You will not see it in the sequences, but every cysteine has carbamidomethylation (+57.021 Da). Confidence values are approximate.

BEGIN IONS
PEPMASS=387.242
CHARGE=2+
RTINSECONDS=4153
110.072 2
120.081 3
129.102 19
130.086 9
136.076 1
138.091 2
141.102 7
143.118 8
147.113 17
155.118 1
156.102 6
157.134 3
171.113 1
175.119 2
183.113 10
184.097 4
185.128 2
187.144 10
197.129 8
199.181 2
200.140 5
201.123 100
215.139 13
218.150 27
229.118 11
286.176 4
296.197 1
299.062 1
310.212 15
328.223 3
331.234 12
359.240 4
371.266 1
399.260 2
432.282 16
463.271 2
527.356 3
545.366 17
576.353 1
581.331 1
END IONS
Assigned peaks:
mz,ion
147.113,y1
218.150,y2
331.234,y3
432.282,y4
545.366,y5
229.118,b2
129.102,y1-H2O
130.086,y1-NH3
200.140,y2-H2O
527.356,y5-H2O
201.123,a2
157.134,internal LA-CO
185.128,internal LA
187.144,internal LT-CO
197.129,internal LT-H2O
215.139,internal LT
286.176,internal TLA
310.212,internal LLT-H2O
328.223,internal LLT
399.260,internal LTLA
Proposed sequence: DLLTLAK
ID confidence: 98%
Could also be: none close
Mods: none | Cleavages seen: 5 of 6 | Taxon: Mus musculus | Neutral mass: 772.469 Da

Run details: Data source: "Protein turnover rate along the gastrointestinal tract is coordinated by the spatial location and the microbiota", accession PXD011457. Derived from Mus musculus. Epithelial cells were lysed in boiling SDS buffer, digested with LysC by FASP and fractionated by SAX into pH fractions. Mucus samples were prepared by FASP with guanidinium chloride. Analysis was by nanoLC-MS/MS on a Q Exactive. Recorded for this sample: fraction: SAX fraction pH 11. Fragmented by HCD.